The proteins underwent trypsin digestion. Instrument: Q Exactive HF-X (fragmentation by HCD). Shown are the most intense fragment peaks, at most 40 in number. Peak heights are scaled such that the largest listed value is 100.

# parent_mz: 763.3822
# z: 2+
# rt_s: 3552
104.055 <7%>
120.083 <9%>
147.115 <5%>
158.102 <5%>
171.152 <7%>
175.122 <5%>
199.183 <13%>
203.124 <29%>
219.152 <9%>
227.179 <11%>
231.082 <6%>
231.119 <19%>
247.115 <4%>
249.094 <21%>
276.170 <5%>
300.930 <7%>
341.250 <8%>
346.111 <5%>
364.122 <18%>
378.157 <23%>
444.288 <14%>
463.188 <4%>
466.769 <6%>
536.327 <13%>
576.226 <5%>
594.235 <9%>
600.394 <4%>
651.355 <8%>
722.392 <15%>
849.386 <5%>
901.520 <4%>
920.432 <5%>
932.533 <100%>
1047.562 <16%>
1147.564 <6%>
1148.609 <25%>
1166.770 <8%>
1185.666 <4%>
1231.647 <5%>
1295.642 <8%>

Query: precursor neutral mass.
The expression (m/z − 1.00728) × 2 evaluates to 1524.750 Da.

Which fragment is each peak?
y1+ +R	175.12
y2+ +T	276.17
y4+ +FL	536.33
y5+ +D	651.36
y6+ +A	722.39
y8+ +PI	932.53
y8++	466.77
y9+ +D	1047.56
y10+ +T	1148.61
y11+ +M[Oxidation]	1295.64
b2+ +MV	231.12
b3+ +M[Oxidation]	378.16
b5+ +TD	594.24
y11-CH4SO+	1231.65
b5-H2O+	576.23
a2+	203.12
internal M[Oxidation]T-H2O	231.08
internal VM[Oxidation]	247.12
internal M[Oxidation]T	249.09
internal M[Oxidation]TD-H2O	346.11
internal M[Oxidation]TD	364.12
internal VM[Oxidation]TD	463.19
imm. M	104.06
imm. F	120.08

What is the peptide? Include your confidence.
MVM[Oxidation]TDPIADFLTR
Match confidence: 95%